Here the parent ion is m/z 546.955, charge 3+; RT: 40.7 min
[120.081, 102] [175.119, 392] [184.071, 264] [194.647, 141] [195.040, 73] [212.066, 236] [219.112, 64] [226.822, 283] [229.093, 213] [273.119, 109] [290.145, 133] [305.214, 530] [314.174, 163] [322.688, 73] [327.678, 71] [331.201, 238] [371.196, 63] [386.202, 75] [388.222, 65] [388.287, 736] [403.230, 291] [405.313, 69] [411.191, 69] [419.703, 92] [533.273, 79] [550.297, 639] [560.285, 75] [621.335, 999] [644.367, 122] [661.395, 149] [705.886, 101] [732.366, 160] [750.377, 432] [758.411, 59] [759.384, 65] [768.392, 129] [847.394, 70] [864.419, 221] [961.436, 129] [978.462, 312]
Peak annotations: y1 +R = 175.119, y2 +D = 290.145, y3 +L = 403.230, y4 +F = 550.297, y5 +A = 621.335, y6 +E = 750.377, y7 +N = 864.419, y8 +N = 978.462, y9(2+) +K[+304.2071] = 705.886, b2 +NN = 229.093, b3 +K[+304.2071] = 661.395, b3(2+) = 331.201, b4(2+) +N = 388.222, y2-NH3 = 273.119, y3-NH3 = 386.202, y4-NH3 = 533.273, y6-H2O = 732.366, y7-NH3 = 847.394, y8-NH3 = 961.436, b2-NH3 = 212.066, b3-NH3 = 644.367, b3-NH3(2+) = 322.688, b4-NH3 = 758.411, AF internal = 219.112, immonium F = 120.081, intact tag = 305.214
Peptide call: NNK[+304.2071]NNEAFLDR
Confidence in the match: 99%
Modifications: a TMTpro tag on K3
Molecular formula: C63[13C]7H112N20[15N]2O23
Monoisotopic mass: 1637.8446 Da
Observed mass: 1637.843 Da
Stretches of unproven order: none

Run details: The digesting enzyme was trypsin. Recorded on Orbitrap Fusion Lumos.